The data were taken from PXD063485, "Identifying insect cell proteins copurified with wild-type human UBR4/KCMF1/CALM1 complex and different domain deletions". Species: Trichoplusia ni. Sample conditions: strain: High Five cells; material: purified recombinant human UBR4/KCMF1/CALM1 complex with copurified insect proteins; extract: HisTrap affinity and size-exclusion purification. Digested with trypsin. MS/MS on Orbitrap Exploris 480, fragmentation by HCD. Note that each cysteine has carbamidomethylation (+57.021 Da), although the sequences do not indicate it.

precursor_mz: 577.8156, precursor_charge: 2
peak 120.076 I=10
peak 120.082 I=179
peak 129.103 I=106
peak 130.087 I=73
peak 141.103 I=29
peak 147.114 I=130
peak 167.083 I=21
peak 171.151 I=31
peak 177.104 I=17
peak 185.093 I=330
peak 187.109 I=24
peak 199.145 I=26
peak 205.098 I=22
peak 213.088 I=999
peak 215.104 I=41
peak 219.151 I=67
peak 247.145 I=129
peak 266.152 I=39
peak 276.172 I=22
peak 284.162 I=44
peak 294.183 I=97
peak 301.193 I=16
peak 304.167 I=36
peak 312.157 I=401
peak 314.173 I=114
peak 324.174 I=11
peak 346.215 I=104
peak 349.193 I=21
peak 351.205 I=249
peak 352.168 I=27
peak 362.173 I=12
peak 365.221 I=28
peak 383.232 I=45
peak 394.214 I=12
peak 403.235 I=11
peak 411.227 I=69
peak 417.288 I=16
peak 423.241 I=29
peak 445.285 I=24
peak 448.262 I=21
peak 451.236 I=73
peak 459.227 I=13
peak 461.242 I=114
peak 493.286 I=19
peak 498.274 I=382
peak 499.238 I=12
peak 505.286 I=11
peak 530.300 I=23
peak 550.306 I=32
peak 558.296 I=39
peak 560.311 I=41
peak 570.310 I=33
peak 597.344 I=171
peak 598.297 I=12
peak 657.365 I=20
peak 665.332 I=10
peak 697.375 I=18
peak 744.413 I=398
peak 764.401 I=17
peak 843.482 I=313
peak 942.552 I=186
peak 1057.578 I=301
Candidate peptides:
#1 PDVVFVFGFK 0.99
Formula: C59H83N11O13
Monoisotopic mass: 1153.6172 Da
Precursor mass error: -0.5 ppm
Intensity explained: 92%
Protein match: 40S ribosomal protein S24 (LOC113494829, A0A7E5VLP1)
Residues: 53-62
Neutral mass: 1153.617 Da
Cleavage: one end was not made by the enzyme
Interpreted peaks:
213.09: b2+
312.16: b3+
744.41: y6+
498.27: y4+
185.09: a2+
843.48: y7+
1057.58: y9+
351.21: y3+
942.55: y8+
120.08: imm. F
597.34: y5+
147.11: y1+
247.15: internal-VF
314.17: internal-DVV
461.24: internal-DVVF
129.10: y1-H2O+
346.22: internal-VVF
294.18: y2+
130.09: y1-NH3+
451.24: internal-FVFG
411.23: b4+
219.15: internal-VF-CO
383.23: a4+
284.16: a3+
215.10: internal-DV
558.30: b5+
304.17: internal-VFG
171.15: internal-VV-CO
352.17: internal-FGF
199.15: internal-VV
445.29: internal-VVFV
187.11: internal-DV-CO
530.30: a5+
205.10: internal-FG
276.17: y2-H2O+
657.37: b6+
493.29: internal-VFVF
177.10: internal-FG-CO
394.21: internal-FVF